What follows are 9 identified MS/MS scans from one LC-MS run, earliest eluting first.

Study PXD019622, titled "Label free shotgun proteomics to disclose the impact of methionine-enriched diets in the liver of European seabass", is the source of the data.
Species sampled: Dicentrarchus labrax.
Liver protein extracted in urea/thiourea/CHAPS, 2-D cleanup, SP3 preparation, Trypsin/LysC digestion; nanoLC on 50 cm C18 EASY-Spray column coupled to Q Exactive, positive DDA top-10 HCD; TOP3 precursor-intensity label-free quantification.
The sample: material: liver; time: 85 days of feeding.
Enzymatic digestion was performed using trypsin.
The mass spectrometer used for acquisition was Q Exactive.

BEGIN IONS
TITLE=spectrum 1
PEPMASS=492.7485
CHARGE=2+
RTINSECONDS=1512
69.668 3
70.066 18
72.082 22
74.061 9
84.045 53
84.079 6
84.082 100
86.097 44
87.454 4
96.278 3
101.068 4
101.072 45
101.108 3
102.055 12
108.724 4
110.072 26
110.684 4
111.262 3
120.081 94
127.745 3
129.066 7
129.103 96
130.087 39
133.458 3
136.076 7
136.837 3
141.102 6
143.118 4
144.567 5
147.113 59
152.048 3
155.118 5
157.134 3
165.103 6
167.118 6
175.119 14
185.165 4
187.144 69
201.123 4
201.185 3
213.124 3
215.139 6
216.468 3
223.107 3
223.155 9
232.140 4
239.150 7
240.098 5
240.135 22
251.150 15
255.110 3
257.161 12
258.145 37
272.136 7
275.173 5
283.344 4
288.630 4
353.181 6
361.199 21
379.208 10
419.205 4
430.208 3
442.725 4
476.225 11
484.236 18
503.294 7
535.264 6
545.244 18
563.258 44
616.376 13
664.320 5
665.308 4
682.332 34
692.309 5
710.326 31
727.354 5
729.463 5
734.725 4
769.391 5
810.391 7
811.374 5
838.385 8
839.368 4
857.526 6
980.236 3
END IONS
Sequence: RDFGSFQK (confidence 0.99)
Mods: none | Theoretical neutral mass: 983.4825 Da | Precursor mass error: -0.0 ppm | Backbone bonds with an ion: 6 of 7 | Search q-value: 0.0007
Fragment matches: 84.045: imm. Q-NH3, 84.082: imm. K-NH3, 101.072: imm. Q, 101.108: imm. K, 120.081: imm. F, 129.103: y1-H2O, 130.087: y1-NH3, 147.113: y1, 255.110: b2-NH3, 257.161: y2-H2O, 258.145: y2-NH3, 272.136: b2, 275.173: y2, 419.205: b3, 476.225: b4, 484.236: p-NH3²⁺, 535.264: a5, 545.244: b5-H2O, 563.258: b5, 682.332: a6, 692.309: b6-H2O, 710.326: b6, 810.391: a7, 838.385: b7

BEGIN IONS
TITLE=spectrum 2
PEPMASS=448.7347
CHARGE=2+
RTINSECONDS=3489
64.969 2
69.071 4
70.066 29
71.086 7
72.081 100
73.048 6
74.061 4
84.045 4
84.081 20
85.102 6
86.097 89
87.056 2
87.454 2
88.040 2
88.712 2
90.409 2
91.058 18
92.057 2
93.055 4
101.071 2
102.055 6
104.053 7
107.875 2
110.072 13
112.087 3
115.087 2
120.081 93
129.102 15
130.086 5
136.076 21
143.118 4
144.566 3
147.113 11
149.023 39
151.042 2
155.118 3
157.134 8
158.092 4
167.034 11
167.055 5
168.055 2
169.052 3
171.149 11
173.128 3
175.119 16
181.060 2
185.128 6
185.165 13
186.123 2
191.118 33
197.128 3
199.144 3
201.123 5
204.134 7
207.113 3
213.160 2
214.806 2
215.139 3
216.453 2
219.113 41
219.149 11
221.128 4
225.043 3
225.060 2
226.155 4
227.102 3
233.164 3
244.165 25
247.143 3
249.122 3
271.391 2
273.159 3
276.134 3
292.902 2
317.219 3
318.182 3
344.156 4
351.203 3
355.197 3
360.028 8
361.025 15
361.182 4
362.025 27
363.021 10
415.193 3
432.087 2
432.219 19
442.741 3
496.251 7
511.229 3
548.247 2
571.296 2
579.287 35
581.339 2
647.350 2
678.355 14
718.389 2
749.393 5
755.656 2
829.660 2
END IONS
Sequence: FAVFAGER (confidence 0.99)
Mods: none | Theoretical neutral mass: 895.4552 Da | Precursor mass error: -0.4 ppm | Backbone bonds with an ion: 6 of 7 | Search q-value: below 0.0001
Fragment matches: 72.081: imm. V, 84.045: imm. E-H2O, 102.055: imm. E, 112.087: imm. R-NH3, 120.081: imm. F, 158.092: y1-NH3, 175.119: y1, 191.118: a2, 219.113: b2, 276.134: int. FAG, 318.182: b3, 344.156: y3-NH3, 361.182: y3, 415.193: y4-NH3, 432.219: y4, 579.287: y5, 678.355: y6, 749.393: y7

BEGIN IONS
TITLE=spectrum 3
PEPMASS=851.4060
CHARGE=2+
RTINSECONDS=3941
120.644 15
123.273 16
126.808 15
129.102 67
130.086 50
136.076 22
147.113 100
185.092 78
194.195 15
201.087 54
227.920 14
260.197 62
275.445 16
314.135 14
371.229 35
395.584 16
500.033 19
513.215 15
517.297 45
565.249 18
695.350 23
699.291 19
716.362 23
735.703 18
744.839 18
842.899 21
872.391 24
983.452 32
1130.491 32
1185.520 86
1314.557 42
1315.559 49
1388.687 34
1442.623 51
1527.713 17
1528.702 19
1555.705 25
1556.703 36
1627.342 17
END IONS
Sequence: (+42.01)-AAEPTREWSDEQLK (confidence 0.99)
Mods: acetylation on the N-terminus | Theoretical neutral mass: 1700.8006 Da | Precursor mass error: -1.8 ppm | Backbone bonds with an ion: 7 of 13 | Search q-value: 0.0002
Fragment matches: 129.102: y1-H2O, 130.086: y1-NH3, 147.113: y1, 185.092: b2, 201.087: int. AE, 260.197: y2, 314.135: b3, 371.229: y3-NH3, 517.297: y4, 842.899: p-NH3²⁺, 983.452: b8, 1185.520: b10, 1314.557: b11, 1315.559: b11 iso1, 1388.687: y11, 1442.623: b12, 1527.713: a13, 1555.705: b13, 1556.703: b13 iso1

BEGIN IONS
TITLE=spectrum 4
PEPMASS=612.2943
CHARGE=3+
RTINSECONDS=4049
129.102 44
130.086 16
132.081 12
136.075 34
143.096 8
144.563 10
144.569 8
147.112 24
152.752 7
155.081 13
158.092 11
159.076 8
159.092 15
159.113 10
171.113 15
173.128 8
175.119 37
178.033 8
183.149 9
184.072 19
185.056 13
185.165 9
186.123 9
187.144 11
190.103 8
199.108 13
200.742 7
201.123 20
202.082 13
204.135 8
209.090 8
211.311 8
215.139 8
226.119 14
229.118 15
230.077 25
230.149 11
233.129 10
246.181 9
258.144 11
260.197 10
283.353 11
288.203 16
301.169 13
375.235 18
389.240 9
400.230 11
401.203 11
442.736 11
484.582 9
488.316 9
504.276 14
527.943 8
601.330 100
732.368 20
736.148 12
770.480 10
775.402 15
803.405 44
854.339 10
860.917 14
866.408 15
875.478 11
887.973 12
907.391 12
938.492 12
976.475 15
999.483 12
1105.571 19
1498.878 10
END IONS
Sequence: NDGSAERPYLMPESLR (confidence 0.99)
Mods: none | Theoretical neutral mass: 1833.8679 Da | Precursor mass error: -3.7 ppm | Backbone bonds with an ion: 9 of 15 | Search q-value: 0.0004
Fragment matches: 136.075: imm. Y, 158.092: y1-NH3, 175.119: y1, 202.082: a2, 230.077: b2, 288.203: y2, 301.169: y5²⁺, 375.235: y3, 504.276: y4, 601.330: y5, 732.368: y6, 803.405: y14²⁺, 860.917: y15²⁺, 1105.571: y9

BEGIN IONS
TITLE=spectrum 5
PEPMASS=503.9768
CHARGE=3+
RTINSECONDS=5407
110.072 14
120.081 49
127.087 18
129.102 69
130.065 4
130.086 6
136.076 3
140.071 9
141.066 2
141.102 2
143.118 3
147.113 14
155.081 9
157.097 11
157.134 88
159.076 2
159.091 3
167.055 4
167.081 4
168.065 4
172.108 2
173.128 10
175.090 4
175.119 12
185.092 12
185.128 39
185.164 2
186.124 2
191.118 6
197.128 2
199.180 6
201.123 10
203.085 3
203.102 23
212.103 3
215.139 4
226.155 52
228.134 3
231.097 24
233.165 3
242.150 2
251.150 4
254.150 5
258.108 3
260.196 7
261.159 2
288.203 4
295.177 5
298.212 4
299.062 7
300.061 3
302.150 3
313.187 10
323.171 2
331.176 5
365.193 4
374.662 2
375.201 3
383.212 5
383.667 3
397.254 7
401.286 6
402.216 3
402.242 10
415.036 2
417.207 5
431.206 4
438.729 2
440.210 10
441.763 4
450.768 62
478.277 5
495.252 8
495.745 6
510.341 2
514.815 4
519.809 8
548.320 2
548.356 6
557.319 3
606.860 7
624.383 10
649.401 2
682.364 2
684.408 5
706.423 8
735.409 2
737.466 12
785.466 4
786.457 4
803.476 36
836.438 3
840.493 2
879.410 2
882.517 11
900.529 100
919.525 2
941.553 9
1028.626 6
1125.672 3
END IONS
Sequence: ALLSPKPPGTFLLR (confidence 0.99)
Mods: none | Theoretical neutral mass: 1508.9079 Da | Precursor mass error: +0.5 ppm | Backbone bonds with an ion: 12 of 13 | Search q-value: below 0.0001
Fragment matches: 120.081: imm. F, 127.087: int. PG-CO, 141.066: int. GT-H2O, 155.081: int. PG, 157.097: int. SP-CO, 157.134: a2, 159.076: int. GT, 167.081: int. SP-H2O, 173.128: int. LS-CO, 175.119: y1, 185.092: int. SP, 185.128: b2, 201.123: int. LS, 226.155: int. PK, 233.165: int. FL-CO, 261.159: int. FL, 288.203: y2, 295.177: int. SPK-H2O, 298.212: b3, 313.187: int. SPK, 401.286: y3, 402.242: y7²⁺, 441.763: y8-H2O²⁺, 450.768: y8²⁺, 514.815: y9²⁺, 548.356: y4, 606.860: y11²⁺, 649.401: y5, 706.423: y6, 785.466: y7-H2O, 786.457: y7-NH3, 803.476: y7, 882.517: y8-H2O, 900.529: y8, 1028.626: y9, 1125.672: y10
Probable second peptide in the scan: TEIAGPGFINIHLK (3+), giving 147.113: y1, 231.097: b2, 260.196: y2, 397.254: y3, 510.341: y4, 624.383: y5, 737.466: y6, 941.553: y8

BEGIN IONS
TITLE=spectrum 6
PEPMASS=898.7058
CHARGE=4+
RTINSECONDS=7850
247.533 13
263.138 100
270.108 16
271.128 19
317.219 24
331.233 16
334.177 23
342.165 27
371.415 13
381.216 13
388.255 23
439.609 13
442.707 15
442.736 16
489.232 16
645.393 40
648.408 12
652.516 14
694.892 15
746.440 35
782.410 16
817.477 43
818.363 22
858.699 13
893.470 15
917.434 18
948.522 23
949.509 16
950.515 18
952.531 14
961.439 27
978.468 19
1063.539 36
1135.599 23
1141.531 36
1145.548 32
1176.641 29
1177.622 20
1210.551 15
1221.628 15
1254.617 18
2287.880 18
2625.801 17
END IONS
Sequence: GKEC(+57.02)TLGTNPISVAAPAKDGDSFVLDMATSAVALGK (confidence 0.90)
Mods: carbamidomethylation on C4 | Theoretical neutral mass: 3590.7960 Da | Precursor mass error: -0.5 ppm | Backbone bonds with an ion: 9 of 35 | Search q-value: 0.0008
Fragment matches: 317.219: y3, 334.177: int. SFV, 388.255: y4, 645.393: y7, 746.440: y8, 817.477: y9, 948.522: y10, 961.439: b9, 1063.539: y11, 1176.641: y12

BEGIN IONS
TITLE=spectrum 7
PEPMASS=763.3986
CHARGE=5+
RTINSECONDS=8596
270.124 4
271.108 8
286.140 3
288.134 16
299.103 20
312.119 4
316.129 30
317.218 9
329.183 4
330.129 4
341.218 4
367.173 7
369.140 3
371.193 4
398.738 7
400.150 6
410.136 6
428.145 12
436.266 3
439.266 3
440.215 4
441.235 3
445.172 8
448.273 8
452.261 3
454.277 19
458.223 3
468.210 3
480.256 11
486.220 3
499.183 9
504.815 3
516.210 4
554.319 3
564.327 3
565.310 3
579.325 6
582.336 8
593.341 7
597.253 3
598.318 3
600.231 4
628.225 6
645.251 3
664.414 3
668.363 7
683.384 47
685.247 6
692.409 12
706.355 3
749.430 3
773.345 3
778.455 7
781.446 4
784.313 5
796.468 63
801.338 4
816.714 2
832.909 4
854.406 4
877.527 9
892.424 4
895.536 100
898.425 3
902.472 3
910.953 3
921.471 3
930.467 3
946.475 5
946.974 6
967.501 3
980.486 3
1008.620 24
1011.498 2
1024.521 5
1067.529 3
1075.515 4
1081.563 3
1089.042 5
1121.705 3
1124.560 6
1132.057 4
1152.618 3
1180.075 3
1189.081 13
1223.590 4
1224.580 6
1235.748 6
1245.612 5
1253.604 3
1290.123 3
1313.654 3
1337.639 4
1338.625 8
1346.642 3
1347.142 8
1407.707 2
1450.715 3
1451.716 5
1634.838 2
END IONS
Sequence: WEEAEGVLQEALDKDSSHPETLINLIVLTQHLGK (confidence 0.90)
Mods: none | Theoretical neutral mass: 3811.9632 Da | Precursor mass error: -1.7 ppm | Backbone bonds with an ion: 14 of 33 | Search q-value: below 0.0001
Fragment matches: 286.140: int. EGV, 288.134: a2, 312.119: int. EEA-H2O, 316.129: b2, 317.218: y3, 330.129: int. EEA, 341.218: int. VLQ, 367.173: int. TQH, 371.193: int. LQE, 398.738: y7²⁺, 436.266: y4-H2O, 439.266: y8-H2O²⁺, 441.235: int. PETL, 445.172: b3, 448.273: y8²⁺, 454.277: y4, 480.256: int. LTQH, 504.815: y9²⁺, 516.210: b4, 554.319: int. PETLI, 565.310: y5-NH3, 582.336: y5, 645.251: b5, 668.363: int. PETLIN, 683.384: y6, 773.345: a7, 778.455: y7-H2O, 796.468: y7, 801.338: b7, 877.527: y8-H2O, 895.536: y8, 1008.620: y9, 1121.705: y10, 1235.748: y11, 1337.639: b12-H2O, 1338.625: b12-NH3, 1346.642: b24²⁺, 1347.142: b24²⁺ iso1, 1450.715: b26-H2O²⁺

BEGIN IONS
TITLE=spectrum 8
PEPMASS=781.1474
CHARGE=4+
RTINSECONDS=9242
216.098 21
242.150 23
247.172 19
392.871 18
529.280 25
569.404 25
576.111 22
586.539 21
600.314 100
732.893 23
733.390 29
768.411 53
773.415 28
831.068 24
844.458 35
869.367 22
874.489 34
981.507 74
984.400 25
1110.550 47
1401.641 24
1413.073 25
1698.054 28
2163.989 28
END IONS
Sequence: SQDDEIGDGTTGVVVLAGALLEHAEQLLDR (confidence 0.90)
Mods: none | Theoretical neutral mass: 3120.5575 Da | Precursor mass error: +1.0 ppm | Backbone bonds with an ion: 8 of 29 | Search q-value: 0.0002
Fragment matches: 216.098: b2, 242.150: int. QL, 732.893: y13²⁺, 733.390: y13²⁺ iso1, 768.411: y14²⁺, 773.415: y6, 844.458: y7, 874.489: y16²⁺, 981.507: y8, 1110.550: y9

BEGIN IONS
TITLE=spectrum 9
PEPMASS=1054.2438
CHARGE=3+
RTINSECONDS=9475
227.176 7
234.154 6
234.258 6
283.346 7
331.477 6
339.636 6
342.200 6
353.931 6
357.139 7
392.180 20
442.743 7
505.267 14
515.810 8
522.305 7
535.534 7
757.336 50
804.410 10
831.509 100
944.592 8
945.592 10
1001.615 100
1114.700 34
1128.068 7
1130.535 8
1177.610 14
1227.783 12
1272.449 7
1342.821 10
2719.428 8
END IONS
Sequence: YDLLLADPLYPGSDLTADILGIPLVFSLR (confidence 0.90)
Mods: none | Theoretical neutral mass: 3159.7108 Da | Precursor mass error: -0.4 ppm | Backbone bonds with an ion: 11 of 28 | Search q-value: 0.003
Fragment matches: 227.176: int. LL, 342.200: int. DLL, 357.139: int. PGSD, 392.180: b3, 505.267: b4, 522.305: y4, 804.410: b7, 831.509: y7, 944.592: y8, 1001.615: y9, 1114.700: y10, 1177.610: b10, 1227.783: y11, 1342.821: y12